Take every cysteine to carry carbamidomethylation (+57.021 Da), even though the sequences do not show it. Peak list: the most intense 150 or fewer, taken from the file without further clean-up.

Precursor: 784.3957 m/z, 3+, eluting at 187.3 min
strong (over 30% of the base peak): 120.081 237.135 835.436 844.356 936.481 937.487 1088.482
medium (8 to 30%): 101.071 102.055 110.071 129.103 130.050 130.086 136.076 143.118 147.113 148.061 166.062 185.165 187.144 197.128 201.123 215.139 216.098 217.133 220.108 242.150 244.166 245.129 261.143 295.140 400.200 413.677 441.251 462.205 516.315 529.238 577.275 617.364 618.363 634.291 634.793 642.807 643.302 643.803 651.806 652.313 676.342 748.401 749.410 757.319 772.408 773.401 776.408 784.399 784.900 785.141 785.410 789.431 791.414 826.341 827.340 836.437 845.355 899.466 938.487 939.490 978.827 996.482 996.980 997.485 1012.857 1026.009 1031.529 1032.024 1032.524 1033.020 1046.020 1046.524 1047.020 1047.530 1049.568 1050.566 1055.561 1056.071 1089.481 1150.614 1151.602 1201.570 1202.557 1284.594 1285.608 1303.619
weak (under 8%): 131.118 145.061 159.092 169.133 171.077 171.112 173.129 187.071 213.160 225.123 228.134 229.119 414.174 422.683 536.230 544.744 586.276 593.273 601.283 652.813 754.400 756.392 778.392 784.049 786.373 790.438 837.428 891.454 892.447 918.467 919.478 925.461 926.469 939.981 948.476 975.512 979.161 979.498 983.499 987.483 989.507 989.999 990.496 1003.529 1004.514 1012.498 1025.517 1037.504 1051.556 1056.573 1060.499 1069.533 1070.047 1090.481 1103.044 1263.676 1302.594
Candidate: VHYENNSPFLTITSMTRVIE (confidence 0.99)
Mods: none
Formula: C104H163N27O33S
Calculated monoisotopic mass: 2350.1627 Da
Matched intensity: 64%
Bonds covered: 16 of 19
From protein: Dolichyl-diphosphooligosaccharide--protein glycosyltransferase subunit 1 (RPN1, P04843)
Residues: 216-235
Species: Homo sapiens
Residues whose order the peaks leave open: V1-H2, P8-F9
Peak annotations:
* 148.061 = y1
* 261.143 = y2
* 516.315 = y4
* 617.364 = y5
* 748.401 = y6
* 835.436 = y7
* 936.481 = y8
* 1049.568 = y9
* 1150.614 = y10
* 754.400 = y13^2
* 237.135 = b2
* 400.200 = b3
* 529.238 = b4
* 757.319 = b6
* 844.356 = b7
* 422.683 = b7^2
* 1088.482 = b9
* 544.744 = b9^2
* 1201.570 = b10
* 601.283 = b10^2
* 1302.594 = b11
* 651.806 = b11^2
* 996.482 = b17^2
* 1046.020 = b18^2
* 130.050 = y1-18
* 918.467 = y8-18
* 826.341 = b7-18
* 413.677 = b7-18^2
* 414.174 = b7-17^2
* 462.205 = b8-18^2
* 536.230 = b9-17^2
* 1284.594 = b11-18
* 642.807 = b11-18^2
* 643.302 = b11-17^2
* 987.483 = b17-18^2
* 1037.504 = b18-17^2
* 778.392 = precursor-18^3
* 784.399 = precursor^3
* 185.165 = VI-28 internal
* 187.144 = LT-28 internal
* 197.128 = LT-18 internal
* 213.160 = VI internal
* 215.139 = LT internal
* 217.133 = PF-28 internal
* 245.129 = PF internal
* 102.055 = immonium E
* 110.071 = immonium H
* 120.081 = immonium F
* 136.076 = immonium Y
* 618.363 = y5 iso1
* 643.803 = b11-17^2 iso1
* 652.313 = b11^2 iso1
* 652.813 = b11^2 iso2
* 749.410 = y6 iso1
* 827.340 = b7-18 iso1
* 836.437 = y7 iso1
* 845.355 = b7 iso1
* 919.478 = y8-18 iso1
* 937.487 = y8 iso1
* 938.487 = y8 iso2
* 939.490 = y8 iso3
* 996.980 = b17^2 iso1
* 997.485 = b17^2 iso2
* 1046.524 = b18^2 iso1
* 1047.020 = b18^2 iso2
* 1047.530 = b18^2 iso3
* 1050.566 = y9 iso1
* 1089.481 = b9 iso1
* 1090.481 = b9 iso2
* 1285.608 = b11-18 iso1

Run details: The sample under study is from Homo sapiens. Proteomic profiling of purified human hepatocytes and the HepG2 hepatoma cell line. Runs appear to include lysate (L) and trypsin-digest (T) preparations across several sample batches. Sample conditions: method: Q Exactive, LC-MS/MS. Dissociation method: HCD.